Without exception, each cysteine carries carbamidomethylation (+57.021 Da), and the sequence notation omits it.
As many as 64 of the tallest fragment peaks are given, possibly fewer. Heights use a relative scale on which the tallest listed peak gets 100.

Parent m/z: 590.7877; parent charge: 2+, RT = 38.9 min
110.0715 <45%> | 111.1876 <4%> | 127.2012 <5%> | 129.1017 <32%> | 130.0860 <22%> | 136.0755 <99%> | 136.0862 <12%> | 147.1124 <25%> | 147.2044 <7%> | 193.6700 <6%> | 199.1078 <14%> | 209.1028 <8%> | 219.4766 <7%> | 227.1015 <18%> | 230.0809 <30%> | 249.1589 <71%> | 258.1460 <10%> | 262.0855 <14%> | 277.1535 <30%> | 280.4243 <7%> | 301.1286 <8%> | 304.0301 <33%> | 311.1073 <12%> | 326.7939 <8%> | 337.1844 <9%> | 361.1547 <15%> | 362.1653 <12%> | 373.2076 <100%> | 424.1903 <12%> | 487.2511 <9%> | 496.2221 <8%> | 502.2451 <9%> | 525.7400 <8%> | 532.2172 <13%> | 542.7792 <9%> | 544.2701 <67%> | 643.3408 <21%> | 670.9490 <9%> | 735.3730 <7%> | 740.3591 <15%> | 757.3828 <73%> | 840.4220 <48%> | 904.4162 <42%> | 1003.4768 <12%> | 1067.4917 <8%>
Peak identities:
mz,ion
129.10,y(1)-H2O
130.09,y(1)-NH3
136.08,Imm-Y
147.11,y(1)
199.11,PE-CO internal
227.10,PE internal
249.16,a(2)
258.15,y(2)-H2O
262.09,M(+15.99)N internal
277.15,b(2)
311.11,YM(+15.99) internal
361.15,M(+15.99)NV internal
373.21,y(3)
424.19,b(3)
487.25,y(4)
544.27,y(5)
643.34,y(6)
740.36,y(7)-NH3
757.38,y(7)
840.42,y(8)-CH4SO
904.42,y(8)
1003.48,y(9)-CH4SO
1067.49,y(9)
Proposed peptide: IYM(+15.99)NVGNPEK (0.99)
PTMs: oxidation on M3 | Molecular formula: C51H81N13O17S | Explained intensity: 74% | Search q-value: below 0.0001 | From protein: Phosphoenolpyruvate synthase (ppsA, A0AAI8QG50) | Taxon: Helicobacter cinaedi | Residues whose order the peaks leave open: P8-E9

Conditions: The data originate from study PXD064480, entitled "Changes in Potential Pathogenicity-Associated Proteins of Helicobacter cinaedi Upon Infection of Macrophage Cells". The analysed material came from Helicobacter cinaedi CCUG 18818 = ATCC BAA-847. Bacterial cells lysed in SDS/urea, reduced with DTT, alkylated with iodoacetamide, trypsin digested, StageTip desalted; nanoLC on 50 cm C18 column, Q Exactive HF-X DDA top-15 HCD; Mascot and X! Tandem search. Experimental condition: strain: ATCC BAA-847. Proteolytic enzyme: trypsin.